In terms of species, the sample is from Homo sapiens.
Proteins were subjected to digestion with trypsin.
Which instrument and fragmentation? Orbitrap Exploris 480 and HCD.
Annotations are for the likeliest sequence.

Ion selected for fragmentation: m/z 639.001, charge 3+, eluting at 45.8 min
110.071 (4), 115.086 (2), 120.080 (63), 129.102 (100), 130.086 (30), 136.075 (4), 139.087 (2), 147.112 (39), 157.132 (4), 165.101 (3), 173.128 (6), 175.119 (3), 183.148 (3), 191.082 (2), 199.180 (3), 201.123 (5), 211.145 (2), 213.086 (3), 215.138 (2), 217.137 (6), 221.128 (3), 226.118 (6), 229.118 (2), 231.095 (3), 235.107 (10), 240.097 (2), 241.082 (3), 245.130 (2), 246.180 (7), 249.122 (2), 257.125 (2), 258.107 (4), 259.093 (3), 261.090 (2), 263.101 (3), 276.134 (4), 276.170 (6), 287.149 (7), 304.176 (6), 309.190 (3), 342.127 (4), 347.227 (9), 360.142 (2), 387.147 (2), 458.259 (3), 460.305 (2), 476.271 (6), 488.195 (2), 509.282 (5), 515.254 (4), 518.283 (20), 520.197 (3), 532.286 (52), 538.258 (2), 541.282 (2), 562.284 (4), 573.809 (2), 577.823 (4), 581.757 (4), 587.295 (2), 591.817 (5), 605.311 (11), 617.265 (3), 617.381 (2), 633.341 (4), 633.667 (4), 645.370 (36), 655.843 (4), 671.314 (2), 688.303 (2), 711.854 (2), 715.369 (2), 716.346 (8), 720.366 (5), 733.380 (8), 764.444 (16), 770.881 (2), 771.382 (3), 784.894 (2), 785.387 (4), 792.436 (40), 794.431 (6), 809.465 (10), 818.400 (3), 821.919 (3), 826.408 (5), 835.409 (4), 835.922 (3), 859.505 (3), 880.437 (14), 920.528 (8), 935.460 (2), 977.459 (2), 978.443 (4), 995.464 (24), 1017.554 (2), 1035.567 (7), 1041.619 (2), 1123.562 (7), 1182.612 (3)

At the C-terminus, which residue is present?
The residue is lysine (K).

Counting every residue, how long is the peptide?
15 residues long.

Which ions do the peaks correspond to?
147.112 [y1 +K]; 246.180 [y2 +V]; 347.227 [y3 +T]; 476.271 [y4 +E]; 605.311 [y5 +E]; 733.380 [y6 +Q]; 880.437 [y7 +F]; 995.464 [y8 +D]; 1123.562 [y9 +K]; 562.284 [y9 2+]; 304.176 [b2 +FR]; 532.286 [b4 +LD]; 645.370 [b5 +I]; 792.436 [b6 +F]; 920.528 [b7 +K]; 1035.567 [b8 +D]; 518.283 [b8 2+]; 1182.612 [b9 +F]; 591.817 [b9 2+]; 655.843 [b10 2+ +Q]; 720.366 [b11 2+ +E]; 784.894 [b12 2+ +E]; 835.409 [b13 2+ +T]; 129.102 [y1-H2O]; 130.086 [y1-NH3]; 458.259 [y4-H2O]; 587.295 [y5-H2O]; 715.369 [y6-H2O]; 716.346 [y6-NH3]; 977.459 [y8-H2O]; 978.443 [y8-NH3]; 287.149 [b2-NH3]; 515.254 [b4-NH3]; 1017.554 [b8-H2O]; 509.282 [b8-H2O 2+]; 711.854 [b11-NH3 2+]; 826.408 [b13-H2O 2+]; 764.444 [a6]; 173.128 [internal TV-CO]; 201.123 [internal TV]; 213.086 [internal ET-H2O]; 229.118 [internal LD]; 231.095 [internal ET]; 235.107 [internal DF-CO]; 240.097 [internal QE-H2O]; 241.082 [internal EE-H2O]; 258.107 [internal QE]; 259.093 [internal EE]; 263.101 [internal DF]; 276.134 [internal FQ]; 276.170 [internal FK]; 387.147 [internal QEE]; 488.195 [internal QEET]; 120.080 [imm F]

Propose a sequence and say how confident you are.
FRLDIFKDFQEETVK (prob. 0.99)

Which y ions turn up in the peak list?
y1, y2, y3, y4, y5, y6, y7, y8 and y9.